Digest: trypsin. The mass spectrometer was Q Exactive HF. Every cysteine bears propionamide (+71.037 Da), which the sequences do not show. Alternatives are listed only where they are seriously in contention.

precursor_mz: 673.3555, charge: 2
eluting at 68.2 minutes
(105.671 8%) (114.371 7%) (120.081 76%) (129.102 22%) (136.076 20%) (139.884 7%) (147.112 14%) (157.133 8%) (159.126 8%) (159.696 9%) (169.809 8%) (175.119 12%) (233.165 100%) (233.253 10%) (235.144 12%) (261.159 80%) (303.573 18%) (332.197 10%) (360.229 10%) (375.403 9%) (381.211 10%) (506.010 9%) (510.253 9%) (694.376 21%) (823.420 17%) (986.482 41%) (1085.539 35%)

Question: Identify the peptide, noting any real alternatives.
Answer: FLVYEALEYAK
P(correct): 99%

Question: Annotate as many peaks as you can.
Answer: 147.11 -> y1, 381.21 -> y3, 510.25 -> y4, 694.38 -> y6, 823.42 -> y7, 986.48 -> y8, 1085.54 -> y9, 261.16 -> b2, 360.23 -> b3, 129.10 -> y1-H2O, 233.17 -> a2, 120.08 -> immonium F, 136.08 -> immonium Y

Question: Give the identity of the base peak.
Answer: The peak at m/z 233.165 is the ion a2, which here means the first 2 residues (FL), charge 1+, minus CO.

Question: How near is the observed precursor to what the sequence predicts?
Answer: Calculated m/z 673.3556 implies an error of -0.1 ppm.